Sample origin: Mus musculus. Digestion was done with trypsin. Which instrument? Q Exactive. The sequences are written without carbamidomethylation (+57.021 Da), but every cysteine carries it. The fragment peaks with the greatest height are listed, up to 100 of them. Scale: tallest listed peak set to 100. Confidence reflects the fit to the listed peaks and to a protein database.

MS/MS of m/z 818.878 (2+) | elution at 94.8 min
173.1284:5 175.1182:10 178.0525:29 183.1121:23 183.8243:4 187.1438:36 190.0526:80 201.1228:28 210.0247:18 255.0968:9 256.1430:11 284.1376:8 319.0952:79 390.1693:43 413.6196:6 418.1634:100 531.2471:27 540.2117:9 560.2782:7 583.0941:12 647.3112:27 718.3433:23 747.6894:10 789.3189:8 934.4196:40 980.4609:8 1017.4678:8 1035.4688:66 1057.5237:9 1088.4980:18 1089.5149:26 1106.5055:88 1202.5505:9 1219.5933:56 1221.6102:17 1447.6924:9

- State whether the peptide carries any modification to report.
  Modified: yes (acetylation on the N-terminus and oxidation on M1).

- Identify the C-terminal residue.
  Arginine, i.e. R.

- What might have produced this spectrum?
  (ac)-M(ox)EVLATDTASQQER (99%)

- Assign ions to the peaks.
  175.1182 = y1 | 190.0526 = b1 | 255.0968 = b2-CH4SO | 319.0952 = b2 | 390.1693 = a3 | 418.1634 = b3 | 531.2471 = b4 | 560.2782 = y4 | 647.3112 = y5 | 718.3433 = y6 | 934.4196 = y8 | 1035.4688 = y9 | 1088.4980 = y10-H2O | 1106.5055 = y10 | 1219.5933 = y11 | 1447.6924 = y13